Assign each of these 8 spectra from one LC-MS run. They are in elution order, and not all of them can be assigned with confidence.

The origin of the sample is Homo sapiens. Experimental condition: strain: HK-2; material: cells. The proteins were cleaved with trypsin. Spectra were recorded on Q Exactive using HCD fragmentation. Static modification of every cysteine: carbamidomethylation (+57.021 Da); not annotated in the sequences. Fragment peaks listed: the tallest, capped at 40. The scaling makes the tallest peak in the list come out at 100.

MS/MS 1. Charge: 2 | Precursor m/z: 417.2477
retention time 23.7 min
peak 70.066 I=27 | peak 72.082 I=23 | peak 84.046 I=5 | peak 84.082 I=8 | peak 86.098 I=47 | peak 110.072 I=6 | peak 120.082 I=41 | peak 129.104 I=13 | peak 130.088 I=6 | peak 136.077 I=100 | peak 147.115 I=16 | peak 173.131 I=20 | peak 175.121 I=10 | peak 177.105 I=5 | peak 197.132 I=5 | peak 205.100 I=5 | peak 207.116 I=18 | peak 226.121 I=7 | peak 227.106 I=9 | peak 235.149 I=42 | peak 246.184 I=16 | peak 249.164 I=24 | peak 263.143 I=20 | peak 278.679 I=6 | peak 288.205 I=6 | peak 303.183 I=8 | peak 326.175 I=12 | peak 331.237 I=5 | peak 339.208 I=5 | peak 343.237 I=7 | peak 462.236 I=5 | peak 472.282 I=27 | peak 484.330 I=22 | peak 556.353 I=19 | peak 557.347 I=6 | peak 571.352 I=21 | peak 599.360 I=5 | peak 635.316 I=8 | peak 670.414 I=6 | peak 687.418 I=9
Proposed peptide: YVVPEVK
ID confidence: 0.98
Also possible: none
Peak annotations: 70.066 is imm P, 72.082 is imm V, 84.046 is imm E-H2O, 84.082 is imm K-NH3, 129.104 is y(1)-H2O, 130.088 is y(1)-NH3, 136.077 is imm Y, 147.115 is y(1), 197.132 is int. VP, 227.106 is int. PE, 235.149 is a(2), 246.184 is y(2), 263.143 is b(2), 326.175 is int. VPE, 472.282 is y(4), 571.352 is y(5)

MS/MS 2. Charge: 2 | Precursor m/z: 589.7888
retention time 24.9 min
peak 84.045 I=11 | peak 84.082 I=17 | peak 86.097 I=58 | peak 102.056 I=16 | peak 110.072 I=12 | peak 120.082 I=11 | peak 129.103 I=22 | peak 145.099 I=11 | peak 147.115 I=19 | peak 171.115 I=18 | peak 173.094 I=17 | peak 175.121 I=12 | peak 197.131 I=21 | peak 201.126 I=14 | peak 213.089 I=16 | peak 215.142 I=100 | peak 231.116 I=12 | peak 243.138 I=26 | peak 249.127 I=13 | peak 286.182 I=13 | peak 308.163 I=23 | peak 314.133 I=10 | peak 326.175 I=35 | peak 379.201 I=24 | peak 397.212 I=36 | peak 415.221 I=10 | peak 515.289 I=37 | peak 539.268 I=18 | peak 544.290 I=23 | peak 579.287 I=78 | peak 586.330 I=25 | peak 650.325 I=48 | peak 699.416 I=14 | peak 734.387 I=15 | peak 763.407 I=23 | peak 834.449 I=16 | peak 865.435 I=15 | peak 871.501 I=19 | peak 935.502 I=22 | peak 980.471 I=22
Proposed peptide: TPDMTLQNMK
ID confidence: 0.80
Also possible: none
Peak annotations: 84.045 is imm Q-NH3, 84.082 is imm K-NH3, 86.097 is imm L/I, 129.103 is y(1)-H2O, 147.115 is y(1), 171.115 is a(2), 314.133 is b(3), 539.268 is y(9)++, 734.387 is y(6), 865.435 is y(7), 980.471 is y(8)

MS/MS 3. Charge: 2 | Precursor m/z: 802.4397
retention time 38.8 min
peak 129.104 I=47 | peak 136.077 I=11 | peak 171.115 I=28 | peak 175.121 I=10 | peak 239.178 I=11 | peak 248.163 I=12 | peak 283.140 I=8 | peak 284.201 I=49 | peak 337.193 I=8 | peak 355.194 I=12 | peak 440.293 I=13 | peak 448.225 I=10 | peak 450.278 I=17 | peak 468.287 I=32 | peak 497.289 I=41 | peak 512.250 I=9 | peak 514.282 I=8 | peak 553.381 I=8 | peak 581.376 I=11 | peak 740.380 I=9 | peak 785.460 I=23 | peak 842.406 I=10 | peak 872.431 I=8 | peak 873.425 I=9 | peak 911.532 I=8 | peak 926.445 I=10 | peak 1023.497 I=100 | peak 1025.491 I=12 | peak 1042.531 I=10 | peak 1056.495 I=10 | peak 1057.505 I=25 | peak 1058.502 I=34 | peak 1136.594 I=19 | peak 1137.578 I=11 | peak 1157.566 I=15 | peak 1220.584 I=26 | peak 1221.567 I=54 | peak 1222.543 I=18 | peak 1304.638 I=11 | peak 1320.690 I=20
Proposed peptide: IPASVLPGPEEPGGQR
ID confidence: 0.85
Also possible: none
Peak annotations: 175.121 is y(1), 440.293 is a(5), 450.278 is b(5)-H2O, 468.287 is b(5), 512.250 is y(10)++, 514.282 is y(5), 553.381 is a(6), 581.376 is b(6), 926.445 is y(9), 1023.497 is y(10), 1136.594 is y(11)

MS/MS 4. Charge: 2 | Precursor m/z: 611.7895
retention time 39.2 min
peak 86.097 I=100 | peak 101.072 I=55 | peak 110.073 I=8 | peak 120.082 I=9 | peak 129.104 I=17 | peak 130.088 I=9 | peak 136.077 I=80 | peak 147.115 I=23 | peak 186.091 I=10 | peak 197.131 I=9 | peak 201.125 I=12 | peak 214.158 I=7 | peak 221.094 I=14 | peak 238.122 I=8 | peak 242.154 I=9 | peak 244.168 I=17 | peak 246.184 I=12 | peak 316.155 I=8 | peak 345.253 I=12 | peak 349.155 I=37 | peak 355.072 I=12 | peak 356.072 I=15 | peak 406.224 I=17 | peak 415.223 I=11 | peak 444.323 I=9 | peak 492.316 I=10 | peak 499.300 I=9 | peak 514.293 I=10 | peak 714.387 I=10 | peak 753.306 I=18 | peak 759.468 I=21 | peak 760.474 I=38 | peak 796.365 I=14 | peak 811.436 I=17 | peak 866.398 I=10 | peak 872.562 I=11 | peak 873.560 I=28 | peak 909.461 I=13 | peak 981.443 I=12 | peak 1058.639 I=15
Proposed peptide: AGLDLTEMCGR
ID confidence: 0.50
Also possible: none
Peak annotations: 86.097 is imm L/I, 101.072 is a(2), 214.158 is a(3), 242.154 is b(3), 753.306 is y(6), 866.398 is y(7)

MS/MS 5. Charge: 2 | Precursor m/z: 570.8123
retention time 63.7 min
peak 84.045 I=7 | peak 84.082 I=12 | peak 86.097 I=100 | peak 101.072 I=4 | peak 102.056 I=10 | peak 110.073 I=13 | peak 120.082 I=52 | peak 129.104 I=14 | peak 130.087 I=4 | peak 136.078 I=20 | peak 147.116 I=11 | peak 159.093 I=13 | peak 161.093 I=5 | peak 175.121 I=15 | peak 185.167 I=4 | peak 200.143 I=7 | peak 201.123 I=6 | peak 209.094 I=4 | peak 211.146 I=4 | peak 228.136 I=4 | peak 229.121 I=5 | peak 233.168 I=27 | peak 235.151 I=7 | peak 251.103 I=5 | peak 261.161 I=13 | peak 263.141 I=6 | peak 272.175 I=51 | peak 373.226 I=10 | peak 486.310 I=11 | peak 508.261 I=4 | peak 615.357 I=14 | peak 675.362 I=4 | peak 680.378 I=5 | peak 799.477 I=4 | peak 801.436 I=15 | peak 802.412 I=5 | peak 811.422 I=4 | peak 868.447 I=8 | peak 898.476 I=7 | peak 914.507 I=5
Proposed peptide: EPIWELPTR
ID confidence: 0.99
Also possible: none
Peak annotations: 84.045 is imm E-H2O, 86.097 is imm L/I, 102.056 is a(1), 159.093 is imm W, 175.121 is y(1), 209.094 is b(2)-H2O, 373.226 is y(3), 486.310 is y(4), 508.261 is b(4)-H2O, 615.357 is y(5), 801.436 is y(6), 914.507 is y(7)

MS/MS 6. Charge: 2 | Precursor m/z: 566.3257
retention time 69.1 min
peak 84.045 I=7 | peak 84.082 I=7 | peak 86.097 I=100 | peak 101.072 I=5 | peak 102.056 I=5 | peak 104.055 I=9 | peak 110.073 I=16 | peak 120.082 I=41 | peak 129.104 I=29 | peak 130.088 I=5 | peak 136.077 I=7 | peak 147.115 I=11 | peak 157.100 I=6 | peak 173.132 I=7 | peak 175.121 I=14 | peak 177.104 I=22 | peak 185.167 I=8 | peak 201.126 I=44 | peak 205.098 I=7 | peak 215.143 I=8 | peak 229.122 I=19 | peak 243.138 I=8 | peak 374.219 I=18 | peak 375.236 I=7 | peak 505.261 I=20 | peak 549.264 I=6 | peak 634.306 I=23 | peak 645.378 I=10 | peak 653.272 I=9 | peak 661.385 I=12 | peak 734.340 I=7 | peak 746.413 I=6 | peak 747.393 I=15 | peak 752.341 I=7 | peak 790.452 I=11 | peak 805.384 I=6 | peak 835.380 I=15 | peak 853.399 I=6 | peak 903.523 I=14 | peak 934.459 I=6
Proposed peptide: DILESINSIK
ID confidence: 0.35
Also possible: none
Peak annotations: 84.045 is imm E-H2O, 84.082 is imm K-NH3, 86.097 is imm L/I, 102.056 is imm E, 129.104 is y(1)-H2O, 130.088 is y(1)-NH3, 147.115 is y(1), 201.126 is a(2), 229.122 is b(2), 661.385 is y(6), 903.523 is y(8)

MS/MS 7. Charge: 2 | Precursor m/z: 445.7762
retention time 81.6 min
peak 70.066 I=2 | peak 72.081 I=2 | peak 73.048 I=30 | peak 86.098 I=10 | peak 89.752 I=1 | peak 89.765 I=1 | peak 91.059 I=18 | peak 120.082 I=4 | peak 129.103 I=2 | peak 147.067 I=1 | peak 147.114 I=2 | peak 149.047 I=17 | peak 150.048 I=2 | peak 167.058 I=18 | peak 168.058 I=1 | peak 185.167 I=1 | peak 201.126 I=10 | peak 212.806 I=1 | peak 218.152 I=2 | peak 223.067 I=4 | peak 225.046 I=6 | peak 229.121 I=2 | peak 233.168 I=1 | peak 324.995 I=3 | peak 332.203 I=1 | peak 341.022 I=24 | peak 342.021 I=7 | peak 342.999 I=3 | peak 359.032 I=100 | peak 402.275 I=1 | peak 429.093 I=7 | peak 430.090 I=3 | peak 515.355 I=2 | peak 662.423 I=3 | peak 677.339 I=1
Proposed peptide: DLFLAIAK
ID confidence: 0.85
Also possible: none
Peak annotations: 86.098 is imm L/I, 120.082 is imm F, 129.103 is y(1)-H2O, 147.114 is y(1), 201.126 is a(2), 218.152 is y(2), 229.121 is b(2), 402.275 is y(4), 515.355 is y(5), 662.423 is y(6)

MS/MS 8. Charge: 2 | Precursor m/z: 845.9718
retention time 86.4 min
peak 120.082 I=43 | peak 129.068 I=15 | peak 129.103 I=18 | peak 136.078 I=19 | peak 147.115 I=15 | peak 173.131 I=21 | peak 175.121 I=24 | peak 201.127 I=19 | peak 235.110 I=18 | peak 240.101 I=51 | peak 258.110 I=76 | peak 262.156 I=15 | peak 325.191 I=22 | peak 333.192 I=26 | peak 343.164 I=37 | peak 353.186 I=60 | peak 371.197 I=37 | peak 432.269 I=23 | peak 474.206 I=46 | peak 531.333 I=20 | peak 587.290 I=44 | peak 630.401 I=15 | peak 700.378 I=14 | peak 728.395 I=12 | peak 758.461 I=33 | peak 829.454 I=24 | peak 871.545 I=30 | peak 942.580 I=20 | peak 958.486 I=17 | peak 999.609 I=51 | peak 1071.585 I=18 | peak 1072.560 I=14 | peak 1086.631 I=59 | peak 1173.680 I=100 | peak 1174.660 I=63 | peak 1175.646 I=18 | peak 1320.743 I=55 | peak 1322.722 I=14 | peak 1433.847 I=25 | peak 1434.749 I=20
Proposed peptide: EQLFSSGAIQVVVASR
ID confidence: 0.99
Also possible: none
Peak annotations: 120.082 is imm F, 129.068 is int. GA, 175.121 is y(1), 235.110 is int. FS, 240.101 is b(2)-H2O, 258.110 is b(2), 262.156 is y(2), 333.192 is y(3), 353.186 is b(3)-H2O, 371.197 is b(3), 432.269 is y(4), 531.333 is y(5), 587.290 is b(5)-H2O, 630.401 is y(6), 758.461 is y(7), 871.545 is y(8), 942.580 is y(9), 999.609 is y(10), 1086.631 is y(11), 1173.680 is y(12), 1320.743 is y(13), 1433.847 is y(14)